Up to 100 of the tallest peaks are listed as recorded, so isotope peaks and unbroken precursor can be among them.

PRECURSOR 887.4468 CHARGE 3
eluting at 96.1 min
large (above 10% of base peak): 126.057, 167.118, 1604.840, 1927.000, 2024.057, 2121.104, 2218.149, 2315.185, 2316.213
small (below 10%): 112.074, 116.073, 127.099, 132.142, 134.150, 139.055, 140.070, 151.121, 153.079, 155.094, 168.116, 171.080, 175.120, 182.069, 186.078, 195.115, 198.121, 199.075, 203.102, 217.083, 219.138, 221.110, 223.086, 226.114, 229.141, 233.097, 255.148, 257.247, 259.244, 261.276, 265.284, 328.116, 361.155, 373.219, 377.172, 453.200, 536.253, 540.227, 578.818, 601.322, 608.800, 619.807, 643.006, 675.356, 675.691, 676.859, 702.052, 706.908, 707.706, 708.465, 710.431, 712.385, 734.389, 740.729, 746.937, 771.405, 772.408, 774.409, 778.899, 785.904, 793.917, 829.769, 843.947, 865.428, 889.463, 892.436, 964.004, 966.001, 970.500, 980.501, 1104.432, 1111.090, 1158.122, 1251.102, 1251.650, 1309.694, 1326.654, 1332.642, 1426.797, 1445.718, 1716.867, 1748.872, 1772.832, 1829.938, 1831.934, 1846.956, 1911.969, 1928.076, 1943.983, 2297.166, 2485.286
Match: [Acetyl]-SSEPPPPPPQPPTHQSSVGLLDTPR
P(correct): 99%
Could also be: none found
Modifications: acetylation on the N-terminus
Share of listed intensity explained: 62%
Bonds covered: 12 of 24
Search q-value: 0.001
Precursor neutral mass: 2659.319 Da
Explained peaks:
m/z 2121.104: y20
m/z 2315.185: y22
m/z 2218.149: y21
m/z 2024.057: y19
m/z 1927.000: y18
m/z 1604.840: y15
m/z 199.075: b2-H2O
m/z 2297.166: y22-H2O
m/z 255.148: y2-NH3
m/z 1829.938: y17
m/z 1158.122: y22^2
m/z 217.083: b2
m/z 1772.832: b17-H2O
m/z 134.150: reporter ion
m/z 175.120: y1
m/z 328.116: b3-H2O
m/z 540.227: b5
m/z 964.004: y18^2
m/z 793.917: y15-H2O^2
m/z 601.322: y5
m/z 373.219: y3
m/z 132.142: reporter ion
m/z 1309.694: y12
m/z 772.408: y22^3

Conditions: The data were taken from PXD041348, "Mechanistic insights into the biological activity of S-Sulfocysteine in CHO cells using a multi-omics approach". The sample comes from Cricetulus griseus. The sample: run type: fraction series; strain: CHO-K1 GS; material: cells; extract: tryptic peptides, high pH reversed-phase fraction; fraction: fraction 2. For digestion, trypsin was used. What were the spectra measured on? timsTOF Pro.